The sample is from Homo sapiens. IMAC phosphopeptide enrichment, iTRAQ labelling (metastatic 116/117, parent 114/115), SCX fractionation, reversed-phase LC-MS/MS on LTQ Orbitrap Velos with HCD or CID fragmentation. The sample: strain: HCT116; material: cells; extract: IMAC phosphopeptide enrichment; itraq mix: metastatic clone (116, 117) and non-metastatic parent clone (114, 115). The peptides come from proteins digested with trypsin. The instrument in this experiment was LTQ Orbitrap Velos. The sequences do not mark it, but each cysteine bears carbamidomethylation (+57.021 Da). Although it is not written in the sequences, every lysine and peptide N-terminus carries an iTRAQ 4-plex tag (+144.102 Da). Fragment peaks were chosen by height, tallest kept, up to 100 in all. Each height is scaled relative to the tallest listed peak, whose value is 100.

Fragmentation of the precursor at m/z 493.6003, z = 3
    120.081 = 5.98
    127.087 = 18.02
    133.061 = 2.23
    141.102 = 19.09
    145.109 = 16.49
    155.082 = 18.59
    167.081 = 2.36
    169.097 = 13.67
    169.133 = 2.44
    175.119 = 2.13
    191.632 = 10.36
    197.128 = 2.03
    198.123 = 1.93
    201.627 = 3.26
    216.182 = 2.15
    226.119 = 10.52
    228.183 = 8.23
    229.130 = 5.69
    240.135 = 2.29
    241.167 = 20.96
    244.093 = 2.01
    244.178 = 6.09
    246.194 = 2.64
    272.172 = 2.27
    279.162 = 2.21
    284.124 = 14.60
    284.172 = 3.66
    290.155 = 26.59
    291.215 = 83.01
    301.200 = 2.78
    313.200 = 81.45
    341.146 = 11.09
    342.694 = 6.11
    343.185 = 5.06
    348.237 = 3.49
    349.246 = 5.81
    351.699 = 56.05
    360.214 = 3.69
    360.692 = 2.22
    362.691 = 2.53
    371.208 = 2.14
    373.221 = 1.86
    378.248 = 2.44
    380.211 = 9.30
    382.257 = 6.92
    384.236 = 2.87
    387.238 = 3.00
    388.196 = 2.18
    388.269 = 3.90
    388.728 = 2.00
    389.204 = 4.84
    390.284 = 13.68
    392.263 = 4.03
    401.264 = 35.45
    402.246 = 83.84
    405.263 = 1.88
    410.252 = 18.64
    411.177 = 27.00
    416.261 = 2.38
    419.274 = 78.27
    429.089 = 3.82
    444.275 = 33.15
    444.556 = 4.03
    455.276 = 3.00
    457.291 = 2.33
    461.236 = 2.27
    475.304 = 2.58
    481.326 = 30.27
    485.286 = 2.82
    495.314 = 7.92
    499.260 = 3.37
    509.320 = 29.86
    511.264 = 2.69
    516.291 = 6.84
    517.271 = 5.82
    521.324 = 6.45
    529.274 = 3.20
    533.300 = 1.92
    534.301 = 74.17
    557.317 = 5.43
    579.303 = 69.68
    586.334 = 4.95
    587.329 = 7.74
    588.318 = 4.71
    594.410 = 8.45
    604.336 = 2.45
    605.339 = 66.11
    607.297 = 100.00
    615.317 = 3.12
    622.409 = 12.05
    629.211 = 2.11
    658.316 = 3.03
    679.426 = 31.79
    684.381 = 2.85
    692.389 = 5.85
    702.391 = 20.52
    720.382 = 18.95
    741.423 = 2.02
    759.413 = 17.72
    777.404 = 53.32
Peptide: VS(+79.97)PVLGPADQK
Estimated confidence: almost certain, 99%
Modified residues: phosphorylation on S2
Calculated monoisotopic mass: 1477.7785 Da
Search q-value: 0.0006
Protein match: Centrosome-associated protein ALMS1 (ALMS1, Q8TCU4)
Taxon: Homo sapiens
Stretches of unproven order: P3-V4
Peak labels: b(4) 607.297; y(2)-17 402.246; y(1) 291.215; b(2)-98 313.200; y(2) 419.274; y(3) 534.301; a(4) 579.303; y(4) 605.339; y(5)^2 351.699; b(6) 777.404; y(2)-18 401.264; b(6)-98 679.426; b(4)-98 509.320; b(2) 411.177; y(5) 702.391; int PA-28 141.102; b(5) 720.382; b(3)-98 410.252; int GP 155.082; int GP-28 127.087; y(6) 759.413; tag ion 145.109; int PAD 284.124; int PA 169.097; b(5)-98 622.409; int GPAD 341.146; int GPA 226.119; y(6)^2 380.211; y(4)-18 587.329; y(3)-18 516.291; y(5)-18^2 342.694; b(1) 244.178; a(5) 692.389; y(3)-17 517.271; y(5)-17^2 343.185; y(2)-17^2 201.627; y(5)-18 684.381; int PV-28 169.133; a(1) 216.182; y(6)-18^2 371.208; int PV 197.128; int DQ 244.093